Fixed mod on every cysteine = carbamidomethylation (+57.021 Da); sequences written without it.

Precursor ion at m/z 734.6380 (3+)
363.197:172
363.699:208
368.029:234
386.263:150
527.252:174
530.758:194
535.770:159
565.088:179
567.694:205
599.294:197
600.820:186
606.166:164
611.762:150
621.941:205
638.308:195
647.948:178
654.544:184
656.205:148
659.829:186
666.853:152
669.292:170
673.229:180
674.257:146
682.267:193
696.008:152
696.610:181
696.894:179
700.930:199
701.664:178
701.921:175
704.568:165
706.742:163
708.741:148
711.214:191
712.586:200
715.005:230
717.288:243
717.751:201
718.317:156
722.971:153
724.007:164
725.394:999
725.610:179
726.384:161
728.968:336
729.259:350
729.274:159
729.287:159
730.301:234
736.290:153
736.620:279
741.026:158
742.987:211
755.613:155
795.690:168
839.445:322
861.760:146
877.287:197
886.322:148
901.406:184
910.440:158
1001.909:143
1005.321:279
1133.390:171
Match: VTDDMY(ph)AEQTENPENPLR (prob. 55%)
Assignments:
363.197:172 y6 2+
363.699:208 ?
368.029:234 ?
386.263:150 ?
527.252:174 ?
530.758:194 ?
535.770:159 ?
565.088:179 ?
567.694:205 ?
599.294:197 y10 2+
600.820:186 ?
606.166:164 ?
611.762:150 ?
621.941:205 ?
638.308:195 ?
647.948:178 ?
654.544:184 ?
656.205:148 ?
659.829:186 ?
666.853:152 ?
669.292:170 ?
673.229:180 ?
674.257:146 ?
682.267:193 ?
696.008:152 ?
696.610:181 ?
696.894:179 ?
700.930:199 ?
701.664:178 ?
701.921:175 ?
704.568:165 ?
706.742:163 ?
708.741:148 ?
711.214:191 ?
712.586:200 ?
715.005:230 ?
717.288:243 ?
717.751:201 ?
718.317:156 ?
722.971:153 ?
724.007:164 ?
725.394:999 y6
725.610:179 ?
726.384:161 ?
728.968:336 precursor-NH3 3+
729.259:350 ?
729.274:159 ?
729.287:159 ?
730.301:234 ?
736.290:153 ?
736.620:279 ?
741.026:158 ?
742.987:211 ?
755.613:155 ?
795.690:168 ?
839.445:322 y7
861.760:146 ?
877.287:197 ?
886.322:148 ?
901.406:184 ?
910.440:158 ?
1001.909:143 ?
1005.321:279 b8
1133.390:171 b9

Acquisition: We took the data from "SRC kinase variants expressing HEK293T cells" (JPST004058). The sample originates from Homo sapiens. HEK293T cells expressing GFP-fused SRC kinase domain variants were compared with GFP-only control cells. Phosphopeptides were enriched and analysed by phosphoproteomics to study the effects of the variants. Proteolytic enzyme: trypsin.